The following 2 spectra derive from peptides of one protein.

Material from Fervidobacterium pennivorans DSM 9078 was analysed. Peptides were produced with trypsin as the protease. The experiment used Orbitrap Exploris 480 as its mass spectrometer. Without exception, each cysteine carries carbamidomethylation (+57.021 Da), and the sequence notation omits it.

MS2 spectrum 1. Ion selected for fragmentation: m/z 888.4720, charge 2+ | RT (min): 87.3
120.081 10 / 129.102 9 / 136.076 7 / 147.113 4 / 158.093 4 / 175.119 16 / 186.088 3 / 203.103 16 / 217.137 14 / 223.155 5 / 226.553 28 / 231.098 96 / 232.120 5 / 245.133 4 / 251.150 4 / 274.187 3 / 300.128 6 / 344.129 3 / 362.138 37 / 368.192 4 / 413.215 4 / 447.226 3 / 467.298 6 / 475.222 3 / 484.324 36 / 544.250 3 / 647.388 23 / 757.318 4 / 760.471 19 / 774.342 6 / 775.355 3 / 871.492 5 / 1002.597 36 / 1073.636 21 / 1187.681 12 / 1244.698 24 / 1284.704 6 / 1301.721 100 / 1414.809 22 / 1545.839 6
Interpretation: TEMIGGNAIELYPIVR
Est. probability: 99%
Annotated peaks: {"y1 +R": 175.12, "y2 +V": 274.19, "y4 +PI": 484.32, "y5 +Y": 647.39, "y6 +L": 760.47, "y8 +IE": 1002.60, "y9 +A": 1073.64, "y10 +N": 1187.68, "y11 +G": 1244.70, "y12 +G": 1301.72, "y13 +I": 1414.81, "y14 +M": 1545.84, "b2 +TE": 231.10, "b3 +M": 362.14, "b4 +I": 475.22, "b8": 774.34, "y1-NH3": 158.09, "y4-NH3": 467.30, "y12-NH3": 1284.70, "b3-H2O": 344.13, "b8-NH3": 757.32, "a2": 203.10, "a4": 447.23, "NA internal": 186.09, "MI-CO internal": 217.14, "MI internal": 245.13, "GGNA internal": 300.13, "immonium Y": 136.08}

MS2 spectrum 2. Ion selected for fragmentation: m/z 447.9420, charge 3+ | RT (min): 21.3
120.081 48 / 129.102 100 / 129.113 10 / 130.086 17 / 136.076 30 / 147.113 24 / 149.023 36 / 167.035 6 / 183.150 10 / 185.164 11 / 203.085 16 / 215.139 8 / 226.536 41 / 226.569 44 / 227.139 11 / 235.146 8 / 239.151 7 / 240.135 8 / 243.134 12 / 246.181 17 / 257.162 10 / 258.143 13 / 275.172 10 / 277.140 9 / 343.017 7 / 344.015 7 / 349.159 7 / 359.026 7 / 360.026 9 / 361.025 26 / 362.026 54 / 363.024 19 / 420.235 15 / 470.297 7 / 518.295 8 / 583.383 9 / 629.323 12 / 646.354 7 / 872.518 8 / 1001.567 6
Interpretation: KVIEIIQKDQK
Est. probability: 99%
Annotated peaks: {"y1 +K": 147.11, "y2 +Q": 275.17, "y4 +KD": 518.30, "y5 +Q": 646.35, "y7 +II": 872.52, "y8 +E": 1001.57, "b4": 470.30, "b5 +I": 583.38, "y1-H2O": 129.10, "y1-NH3": 130.09, "y2-H2O": 257.16, "y2-NH3": 258.14, "y5-NH3": 629.32, "b4-NH3 2+": 227.14}

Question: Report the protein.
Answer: Glycosyl transferase (Ferpe_1851, H9UEF8).

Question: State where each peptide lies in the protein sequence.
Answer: TEMIGGNAIELYPIVR (213-228), KVIEIIQKDQK (229-239).

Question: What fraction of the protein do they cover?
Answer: Coverage by residue: 27 of 878 (3%).